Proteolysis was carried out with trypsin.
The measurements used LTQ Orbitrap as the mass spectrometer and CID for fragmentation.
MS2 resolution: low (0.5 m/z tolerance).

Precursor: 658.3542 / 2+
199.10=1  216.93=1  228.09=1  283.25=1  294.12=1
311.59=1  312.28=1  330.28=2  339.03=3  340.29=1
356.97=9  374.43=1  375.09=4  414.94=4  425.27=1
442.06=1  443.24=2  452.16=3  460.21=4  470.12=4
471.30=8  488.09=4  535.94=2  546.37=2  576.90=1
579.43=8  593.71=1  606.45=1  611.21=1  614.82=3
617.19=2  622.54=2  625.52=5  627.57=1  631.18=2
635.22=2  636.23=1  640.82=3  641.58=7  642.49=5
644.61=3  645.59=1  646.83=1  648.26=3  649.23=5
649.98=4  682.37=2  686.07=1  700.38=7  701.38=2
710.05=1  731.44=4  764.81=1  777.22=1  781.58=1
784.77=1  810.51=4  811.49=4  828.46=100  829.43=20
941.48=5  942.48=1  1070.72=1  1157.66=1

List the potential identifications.
SASEIPANTAARK
Conf.: confident, 99%

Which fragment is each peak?
y7	731.44
y8	828.46
y8^2+	414.94
y9	941.48
y11^2+	579.43
y12^2+	614.82
b4	375.09
b5	488.09
y8-H2O	810.51
y8-NH3	811.49
b5-H2O	470.12
a5	460.21
b4-H2O or y7-H2O^2+	356.97
prec-H2O^2+	649.23
y8 M+1	829.43

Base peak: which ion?
m/z 828.46: y8, the last 8 residues (PANTAARK), charge 1+.

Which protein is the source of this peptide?
Maltodextrin-binding protein (mdxE, F9USY7), residues 334 to 346.

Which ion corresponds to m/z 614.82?
The peak at m/z 614.82 comes from y12^2+, that is, the last 12 residues (ASEIPANTAARK), charge 2+.

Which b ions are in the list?
b4 and b5.